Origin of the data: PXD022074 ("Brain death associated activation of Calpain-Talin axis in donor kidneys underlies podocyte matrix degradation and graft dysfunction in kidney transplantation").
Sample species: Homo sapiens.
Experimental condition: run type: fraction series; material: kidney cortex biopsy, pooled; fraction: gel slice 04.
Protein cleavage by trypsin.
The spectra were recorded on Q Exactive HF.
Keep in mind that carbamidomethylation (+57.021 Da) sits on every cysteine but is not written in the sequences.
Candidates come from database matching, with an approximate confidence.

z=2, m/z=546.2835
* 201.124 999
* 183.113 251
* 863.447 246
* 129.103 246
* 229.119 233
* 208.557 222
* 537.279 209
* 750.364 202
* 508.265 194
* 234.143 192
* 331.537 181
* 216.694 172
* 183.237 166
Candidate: EVLQNHHSK
Confidence: confident, 99%
Other contenders: none
Calculated monoisotopic mass: 1090.5520 Da | Share of listed intensity explained: 72% | Backbone bonds with an ion: 4 of 8 | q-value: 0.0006 | Taxon: Homo sapiens | Measured neutral mass: 1090.552 Da
Annotated peaks: y2+ at 234.143 | y4+ at 508.265 | y6+ at 750.364 | y7+ at 863.447 | b2+ at 229.119 | y1-H2O+ at 129.103 | a2+ at 201.124 | p-H2O++ at 537.279